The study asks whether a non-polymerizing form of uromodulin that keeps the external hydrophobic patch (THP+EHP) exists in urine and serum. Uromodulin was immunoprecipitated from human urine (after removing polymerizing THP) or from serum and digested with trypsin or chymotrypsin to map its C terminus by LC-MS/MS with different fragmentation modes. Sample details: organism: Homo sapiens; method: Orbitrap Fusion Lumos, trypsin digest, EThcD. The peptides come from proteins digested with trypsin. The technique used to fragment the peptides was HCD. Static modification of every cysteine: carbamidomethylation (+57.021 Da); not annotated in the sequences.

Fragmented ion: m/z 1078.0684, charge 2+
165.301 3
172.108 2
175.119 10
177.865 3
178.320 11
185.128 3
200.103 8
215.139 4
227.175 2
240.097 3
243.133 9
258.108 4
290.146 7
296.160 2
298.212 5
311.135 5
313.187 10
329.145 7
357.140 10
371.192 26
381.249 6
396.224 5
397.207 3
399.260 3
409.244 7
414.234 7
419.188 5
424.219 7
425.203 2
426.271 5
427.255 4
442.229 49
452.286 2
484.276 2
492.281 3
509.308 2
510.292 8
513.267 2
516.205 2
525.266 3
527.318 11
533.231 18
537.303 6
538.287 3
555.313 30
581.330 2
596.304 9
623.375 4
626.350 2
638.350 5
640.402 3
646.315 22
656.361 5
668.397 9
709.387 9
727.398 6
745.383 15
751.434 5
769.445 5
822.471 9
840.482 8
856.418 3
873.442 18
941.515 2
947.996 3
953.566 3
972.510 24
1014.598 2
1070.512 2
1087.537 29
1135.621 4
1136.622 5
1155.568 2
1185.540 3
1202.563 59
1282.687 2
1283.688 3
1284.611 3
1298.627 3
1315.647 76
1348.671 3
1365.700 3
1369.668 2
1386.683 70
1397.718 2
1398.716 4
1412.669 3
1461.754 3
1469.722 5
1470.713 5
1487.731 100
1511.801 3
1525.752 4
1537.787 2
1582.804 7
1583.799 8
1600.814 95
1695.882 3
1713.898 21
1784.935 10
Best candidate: LEQAILTALDDVQVLNEDR
How sure: very high
Modifications: none | Chemical formula: C92H155N25O34 | Theoretical neutral mass: 2154.1168 Da | Precursor mass error: +2.5 ppm | Share of listed intensity explained: 84% | Cleavages seen: 17 of 18 | Neutral mass: 2154.122 Da
Annotated peaks: 172.108 internal QA-CO, 175.119 y1, 185.128 internal AI, 200.103 internal QA, 215.139 a2, 227.175 internal IL, 240.097 internal EQ-H2O, 243.133 b2, 258.108 internal EQ, 290.146 y2, 298.212 internal AIL, 311.135 internal EQA-H2O, 313.187 internal QAI, 329.145 internal EQA, 371.192 b3, 399.260 internal AILT, 414.234 a4, 419.188 y3, 424.219 b4-H2O, 425.203 b4-NH3, 426.271 internal QAIL, 442.229 b4, 516.205 y4-NH3, 527.318 a5, 533.231 y4, 537.303 b5-H2O, 538.287 b5-NH3, 555.313 b5, 640.402 a6, 646.315 y5, 668.397 b6, 745.383 y6, 751.434 b7-H2O, 769.445 b7, 822.471 b8-H2O, 840.482 b8, 856.418 y7-NH3, 873.442 y7, 947.996 y17-H2O^2, 953.566 b9, 972.510 y8, 1070.512 y9-NH3, 1087.537 y9, 1185.540 y10-NH3, 1202.563 y10, 1282.687 b12, 1283.688 b12 isotope, 1298.627 y11-NH3, 1315.647 y11, 1369.668 y12-NH3, 1386.683 y12, 1469.722 y13-H2O, 1470.713 y13-NH3, 1487.731 y13, 1582.804 y14-H2O, 1583.799 y14-NH3, 1600.814 y14, 1695.882 y15-H2O, 1713.898 y15, 1784.935 y16